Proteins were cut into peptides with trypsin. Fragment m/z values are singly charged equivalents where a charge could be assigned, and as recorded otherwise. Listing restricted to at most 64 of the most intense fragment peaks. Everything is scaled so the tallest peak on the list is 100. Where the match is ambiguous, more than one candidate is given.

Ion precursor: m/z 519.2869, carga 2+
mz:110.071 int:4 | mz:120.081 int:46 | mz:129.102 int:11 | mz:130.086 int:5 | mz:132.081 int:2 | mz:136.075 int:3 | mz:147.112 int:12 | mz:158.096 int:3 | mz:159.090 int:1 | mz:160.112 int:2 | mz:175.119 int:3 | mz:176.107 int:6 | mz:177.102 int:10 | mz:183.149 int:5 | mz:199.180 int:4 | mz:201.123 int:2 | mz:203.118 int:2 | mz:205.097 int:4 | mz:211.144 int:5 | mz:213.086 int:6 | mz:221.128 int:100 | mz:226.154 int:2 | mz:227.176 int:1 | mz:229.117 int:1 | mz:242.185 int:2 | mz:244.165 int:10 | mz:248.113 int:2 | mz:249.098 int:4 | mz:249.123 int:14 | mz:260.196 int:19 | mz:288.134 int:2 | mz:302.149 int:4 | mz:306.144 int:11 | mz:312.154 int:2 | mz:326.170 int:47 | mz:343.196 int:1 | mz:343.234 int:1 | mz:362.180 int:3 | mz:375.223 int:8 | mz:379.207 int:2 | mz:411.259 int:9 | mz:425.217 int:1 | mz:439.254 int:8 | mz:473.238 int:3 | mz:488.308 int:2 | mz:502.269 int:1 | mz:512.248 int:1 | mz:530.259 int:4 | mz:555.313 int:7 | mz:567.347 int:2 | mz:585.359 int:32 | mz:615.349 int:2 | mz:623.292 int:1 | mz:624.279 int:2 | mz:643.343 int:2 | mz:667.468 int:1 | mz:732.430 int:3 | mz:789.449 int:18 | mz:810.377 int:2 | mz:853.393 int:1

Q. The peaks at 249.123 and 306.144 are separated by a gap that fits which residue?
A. The difference is 57.021, which corresponds to glycine (G), residue mass 57.021.

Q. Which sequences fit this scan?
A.
  TFGFPLDIK (very high)

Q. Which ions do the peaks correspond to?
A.
| m/z | ion |
|---|---|
| 147.11 | y1 |
| 260.20 | y2 |
| 375.22 | y3 |
| 488.31 | y4 |
| 585.36 | y5 |
| 732.43 | y6 |
| 789.45 | y7 |
| 249.12 | b2 |
| 306.14 | b3 |
| 129.10 | y1-H2O |
| 130.09 | y1-NH3 |
| 242.19 | y2-H2O |
| 567.35 | y5-H2O |
| 288.13 | b3-H2O |
| 221.13 | a2 |
| 177.10 | int(FG-CO) |
| 183.15 | int(PL-CO) |
| 201.12 | int(LD-CO) |
| 205.10 | int(FG) |
| 211.14 | int(PL) |
| 229.12 | int(LD) |
| 302.15 | int(GFP) |
| 326.17 | int(PLD) |
| 439.25 | int(PLDI) |
| 473.24 | int(FPLD) |
| 120.08 | Imm-F |

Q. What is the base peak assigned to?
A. At m/z 221.128 the ion is a2, which denotes the first 2 residues (TF), charge 1+, minus CO.

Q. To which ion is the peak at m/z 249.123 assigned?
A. m/z 249.123 is b2: the first 2 residues (TF), charge 1+.

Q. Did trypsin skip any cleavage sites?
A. It has none.